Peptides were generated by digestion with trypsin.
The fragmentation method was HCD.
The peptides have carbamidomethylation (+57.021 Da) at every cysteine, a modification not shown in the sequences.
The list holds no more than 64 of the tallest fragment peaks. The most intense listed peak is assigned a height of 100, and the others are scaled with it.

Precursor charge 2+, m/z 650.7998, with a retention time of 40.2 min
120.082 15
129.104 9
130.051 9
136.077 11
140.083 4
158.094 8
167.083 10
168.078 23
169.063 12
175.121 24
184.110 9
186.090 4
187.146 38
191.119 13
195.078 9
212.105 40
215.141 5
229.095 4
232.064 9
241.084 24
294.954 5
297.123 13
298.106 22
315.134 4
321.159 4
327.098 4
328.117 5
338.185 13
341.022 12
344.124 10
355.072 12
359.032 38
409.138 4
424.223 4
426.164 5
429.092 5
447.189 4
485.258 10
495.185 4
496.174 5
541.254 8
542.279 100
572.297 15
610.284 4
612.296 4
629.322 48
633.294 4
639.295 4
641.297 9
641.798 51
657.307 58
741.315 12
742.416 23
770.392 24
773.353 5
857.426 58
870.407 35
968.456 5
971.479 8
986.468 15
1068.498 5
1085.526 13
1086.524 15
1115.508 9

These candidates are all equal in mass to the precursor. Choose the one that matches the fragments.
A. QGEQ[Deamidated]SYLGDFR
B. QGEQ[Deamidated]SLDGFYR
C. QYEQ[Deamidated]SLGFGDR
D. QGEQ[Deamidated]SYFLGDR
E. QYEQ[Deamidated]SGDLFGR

Candidate B. Matched fragment ions of the b and y series: 7 for A, 11 for B, 1 for C, 7 for D and 1 for E.

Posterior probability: 99%
Fragment annotation: 120.082 = imm(F); 136.077 = imm(Y); 158.094 = a2; 168.078 = b2-H2O; 169.063 = b2-NH3; 175.121 = y1; 186.090 = b2; 297.123 = b3-H2O; 298.106 = b3-NH3; 315.134 = b3; 321.159 = y2-NH3; 338.185 = y2; 426.164 = b4-H2O; 485.258 = y3; 542.279 = y4; 639.295 = y5-H2O; 641.798 = precursor-H2O^2; 657.307 = y5; 741.315 = b7-H2O; 770.392 = y6; 857.426 = y7; 968.456 = y8-H2O; 986.468 = y8; 1115.508 = y9